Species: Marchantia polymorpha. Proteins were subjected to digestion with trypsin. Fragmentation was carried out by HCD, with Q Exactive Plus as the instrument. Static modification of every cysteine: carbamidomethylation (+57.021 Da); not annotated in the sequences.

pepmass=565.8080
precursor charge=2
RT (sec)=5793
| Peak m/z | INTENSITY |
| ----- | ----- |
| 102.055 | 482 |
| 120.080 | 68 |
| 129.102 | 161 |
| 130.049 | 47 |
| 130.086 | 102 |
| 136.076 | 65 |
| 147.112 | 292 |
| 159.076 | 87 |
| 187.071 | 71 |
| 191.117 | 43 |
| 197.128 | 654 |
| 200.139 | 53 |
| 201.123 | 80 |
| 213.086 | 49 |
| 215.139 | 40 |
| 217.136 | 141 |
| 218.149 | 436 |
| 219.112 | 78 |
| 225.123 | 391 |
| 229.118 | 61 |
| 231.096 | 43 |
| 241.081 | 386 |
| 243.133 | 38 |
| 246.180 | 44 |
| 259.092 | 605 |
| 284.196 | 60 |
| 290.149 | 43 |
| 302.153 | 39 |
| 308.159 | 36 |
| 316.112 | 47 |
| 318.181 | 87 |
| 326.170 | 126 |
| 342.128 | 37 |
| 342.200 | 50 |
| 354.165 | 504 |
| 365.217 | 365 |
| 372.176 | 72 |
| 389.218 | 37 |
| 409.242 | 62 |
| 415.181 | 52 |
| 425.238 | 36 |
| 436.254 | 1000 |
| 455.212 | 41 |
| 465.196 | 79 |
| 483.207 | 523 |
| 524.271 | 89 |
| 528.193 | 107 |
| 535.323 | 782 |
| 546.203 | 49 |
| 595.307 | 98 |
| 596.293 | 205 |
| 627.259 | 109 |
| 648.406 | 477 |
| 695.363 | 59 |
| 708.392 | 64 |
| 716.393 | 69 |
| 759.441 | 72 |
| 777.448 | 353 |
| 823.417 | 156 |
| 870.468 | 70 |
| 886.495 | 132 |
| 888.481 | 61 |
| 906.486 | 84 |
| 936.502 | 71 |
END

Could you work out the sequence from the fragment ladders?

The precursor's neutral mass is 1129.601 Da, given m/z 565.8080 and charge 2+.

In the y series, reading runs from the C-terminus and begins at water plus a proton (19.018):
y1 147.112: +128.094 = K
y2 218.149: +71.037 = A
y3 365.217: +147.068 = F
y4 436.254: +71.037 = A
y5 535.323: +99.069 = V
y6 648.406: +113.083 = L/I
y7 777.448: +129.042 = E
y8 906.486: +129.038 = E
Last y ion to MH+: 224.12 = residues not identified by this step

b-ion series, N-terminus onward, starting at 1.007 (a proton):
b? 225.123: +224.116 = residues not identified by this step
b? 354.165: +129.042 = E
b? 483.207: +129.042 = E
b? 596.293: +113.086 = L/I
b? 695.363: +99.070 = V

Together the steps give <gap 224.116>EELVAFAK, with each open stretch written as its mass. Any L could be I.

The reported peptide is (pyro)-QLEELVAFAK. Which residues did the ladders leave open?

224.116 Da is (pyro)-QL, whose residues add up to 224.116.
Whole peptide: calculated 1129.602 Da, measured 1129.601.

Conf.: 99%
Marked peaks:
y1	147.11
y2	218.15
y3	365.22
y4	436.25
y5	535.32
y6	648.41
y7	777.45
y8	906.49
b2	225.12
b3	354.17
b4	483.21
b5	596.29
b6	695.36
y1-18	129.10
y1-17	130.09
y2-18	200.14
y2-17	201.12
y7-18	759.44
y8-18	888.48
b4-18	465.20
a2	197.13
a3	326.17
a4	455.21
internal AF-28	191.12
internal LE-28	215.14
internal AF	219.11
internal EE-28	231.10
internal EE-18	241.08
internal LE	243.13
internal EE	259.09
internal LVA	284.20
internal AFA	290.15
internal VAF	318.18
internal ELV	342.20
internal LEE	372.18
internal VAFA	389.22
imm(E)	102.06
imm(F)	120.08